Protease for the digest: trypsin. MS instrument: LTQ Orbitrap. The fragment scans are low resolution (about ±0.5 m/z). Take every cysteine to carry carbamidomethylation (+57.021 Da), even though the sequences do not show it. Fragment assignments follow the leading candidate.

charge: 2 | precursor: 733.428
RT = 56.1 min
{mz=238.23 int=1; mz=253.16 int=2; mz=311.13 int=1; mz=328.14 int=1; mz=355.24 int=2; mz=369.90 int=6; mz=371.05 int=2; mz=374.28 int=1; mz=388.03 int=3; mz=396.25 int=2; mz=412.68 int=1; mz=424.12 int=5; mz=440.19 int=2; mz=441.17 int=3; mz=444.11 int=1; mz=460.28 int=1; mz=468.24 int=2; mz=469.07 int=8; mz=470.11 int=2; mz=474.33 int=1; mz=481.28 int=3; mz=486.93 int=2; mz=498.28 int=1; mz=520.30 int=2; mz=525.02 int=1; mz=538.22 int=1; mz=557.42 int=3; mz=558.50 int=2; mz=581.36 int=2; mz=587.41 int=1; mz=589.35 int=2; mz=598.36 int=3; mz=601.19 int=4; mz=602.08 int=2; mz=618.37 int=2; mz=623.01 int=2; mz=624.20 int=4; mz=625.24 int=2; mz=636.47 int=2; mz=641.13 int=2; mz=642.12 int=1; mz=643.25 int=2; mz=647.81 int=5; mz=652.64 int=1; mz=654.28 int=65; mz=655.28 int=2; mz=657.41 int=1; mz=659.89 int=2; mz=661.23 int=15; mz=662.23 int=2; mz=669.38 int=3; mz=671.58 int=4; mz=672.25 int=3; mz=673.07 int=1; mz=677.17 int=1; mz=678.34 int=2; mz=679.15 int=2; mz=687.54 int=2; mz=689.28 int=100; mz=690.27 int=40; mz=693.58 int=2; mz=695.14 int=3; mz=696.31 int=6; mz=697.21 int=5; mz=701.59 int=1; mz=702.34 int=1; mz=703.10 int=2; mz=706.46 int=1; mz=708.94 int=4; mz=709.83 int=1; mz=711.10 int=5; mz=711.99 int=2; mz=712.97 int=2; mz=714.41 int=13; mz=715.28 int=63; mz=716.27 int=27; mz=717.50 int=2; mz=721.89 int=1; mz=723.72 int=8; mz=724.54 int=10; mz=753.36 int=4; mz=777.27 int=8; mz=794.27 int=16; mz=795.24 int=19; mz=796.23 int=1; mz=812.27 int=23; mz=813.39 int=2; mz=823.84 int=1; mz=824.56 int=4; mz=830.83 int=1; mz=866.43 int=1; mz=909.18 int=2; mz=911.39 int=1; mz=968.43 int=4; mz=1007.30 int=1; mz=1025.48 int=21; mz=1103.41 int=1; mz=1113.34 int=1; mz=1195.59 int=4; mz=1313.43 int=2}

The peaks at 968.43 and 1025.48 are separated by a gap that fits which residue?
gap=57.05; residue=glycine (G); residue mass=57.02

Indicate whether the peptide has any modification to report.
Reportable modification: yes; a heavy SILAC label on K16.

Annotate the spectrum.
| m/z | ion |
|---|---|
| 654.28 | y6 |
| 753.36 | y7 |
| 824.56 | y8 |
| 968.43 | y10 |
| 1025.48 | y11 |
| 1195.59 | y13 |
| 598.36 | y13++ |
| 647.81 | y14++ |
| 441.17 | b5 |
| 812.27 | b10 |
| 424.12 | b5-NH3 |
| 624.20 | b8-H2O |
| 695.14 | b9-H2O |
| 794.27 | b10-H2O |
| 795.24 | b10-NH3 |
| 724.54 | precursor-H2O++ |
| 655.28 | y6 isotope |
| 796.23 | b10-NH3 isotope |
| 813.39 | b10 isotope |

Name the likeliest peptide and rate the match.
1. GNVGIGGSAVPPPPIK[Label:13C(6)] | 0.99

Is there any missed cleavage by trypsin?
There are none.